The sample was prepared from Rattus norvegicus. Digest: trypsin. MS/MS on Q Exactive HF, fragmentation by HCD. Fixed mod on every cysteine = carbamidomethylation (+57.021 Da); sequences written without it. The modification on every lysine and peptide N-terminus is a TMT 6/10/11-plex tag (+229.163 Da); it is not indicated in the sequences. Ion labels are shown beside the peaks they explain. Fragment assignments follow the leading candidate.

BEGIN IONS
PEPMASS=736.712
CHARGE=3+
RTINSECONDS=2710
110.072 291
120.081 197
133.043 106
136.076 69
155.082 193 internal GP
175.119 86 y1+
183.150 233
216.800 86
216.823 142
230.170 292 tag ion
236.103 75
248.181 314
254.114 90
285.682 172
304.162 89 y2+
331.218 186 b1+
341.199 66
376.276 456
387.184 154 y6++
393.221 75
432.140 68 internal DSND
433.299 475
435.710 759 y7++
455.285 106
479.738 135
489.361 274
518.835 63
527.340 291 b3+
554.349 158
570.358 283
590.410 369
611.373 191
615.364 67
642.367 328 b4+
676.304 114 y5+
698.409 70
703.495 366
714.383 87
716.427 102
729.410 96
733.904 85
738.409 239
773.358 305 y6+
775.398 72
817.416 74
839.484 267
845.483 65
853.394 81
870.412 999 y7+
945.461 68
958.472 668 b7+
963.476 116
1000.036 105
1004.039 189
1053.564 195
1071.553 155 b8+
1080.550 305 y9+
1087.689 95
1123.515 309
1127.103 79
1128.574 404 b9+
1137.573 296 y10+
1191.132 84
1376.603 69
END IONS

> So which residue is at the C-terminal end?
R (arginine).

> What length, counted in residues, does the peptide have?
It has 18 residues.

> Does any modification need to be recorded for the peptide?
None to report.

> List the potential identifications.
TPVDSNDLGPLPPGWEER (very strong)

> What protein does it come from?
E3 ubiquitin-protein ligase NEDD4 (Nedd4, Q62940), residues 451 to 468; the same sequence is also encoded elsewhere (other genes: 1).